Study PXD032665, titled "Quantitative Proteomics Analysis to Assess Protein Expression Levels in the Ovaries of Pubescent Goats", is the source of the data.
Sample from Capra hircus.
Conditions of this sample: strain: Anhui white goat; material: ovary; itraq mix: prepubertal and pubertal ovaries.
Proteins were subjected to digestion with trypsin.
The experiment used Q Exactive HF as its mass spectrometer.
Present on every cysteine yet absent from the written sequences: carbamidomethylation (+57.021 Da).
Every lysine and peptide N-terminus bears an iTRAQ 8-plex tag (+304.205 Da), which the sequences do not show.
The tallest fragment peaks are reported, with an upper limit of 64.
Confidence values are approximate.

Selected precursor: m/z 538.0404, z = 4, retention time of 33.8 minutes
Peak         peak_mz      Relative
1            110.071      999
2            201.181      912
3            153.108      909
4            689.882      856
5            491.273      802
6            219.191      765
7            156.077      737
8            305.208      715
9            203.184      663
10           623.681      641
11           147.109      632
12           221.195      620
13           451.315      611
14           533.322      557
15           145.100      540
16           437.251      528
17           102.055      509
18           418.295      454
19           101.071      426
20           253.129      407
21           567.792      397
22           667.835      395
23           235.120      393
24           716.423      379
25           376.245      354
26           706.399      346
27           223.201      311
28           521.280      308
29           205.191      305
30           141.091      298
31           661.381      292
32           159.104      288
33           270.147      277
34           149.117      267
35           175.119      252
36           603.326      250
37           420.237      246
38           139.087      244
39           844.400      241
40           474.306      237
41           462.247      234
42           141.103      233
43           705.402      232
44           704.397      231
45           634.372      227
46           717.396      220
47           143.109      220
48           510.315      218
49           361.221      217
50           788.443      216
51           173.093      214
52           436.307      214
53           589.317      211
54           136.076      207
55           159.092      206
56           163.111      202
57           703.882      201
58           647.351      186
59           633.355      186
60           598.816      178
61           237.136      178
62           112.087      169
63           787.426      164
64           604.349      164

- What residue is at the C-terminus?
  Histidine (H).

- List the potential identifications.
  ADFREPNAEVPRPIPH - almost certain, 99%

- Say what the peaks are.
  156.077 [y(1)] | 253.129 [y(2)] | 716.423 [y(6)] | 376.245 [b(1)] | 491.273 [b(2)] | 462.247 [b(5)(2+)] | 567.792 [b(7)(2+)] | 603.326 [b(8)(2+)] | 667.835 [b(9)(2+)] | 235.120 [y(2)-H2O] | 102.055 [immonium E] | 110.071 [immonium H] | 112.087 [immonium R-NH3]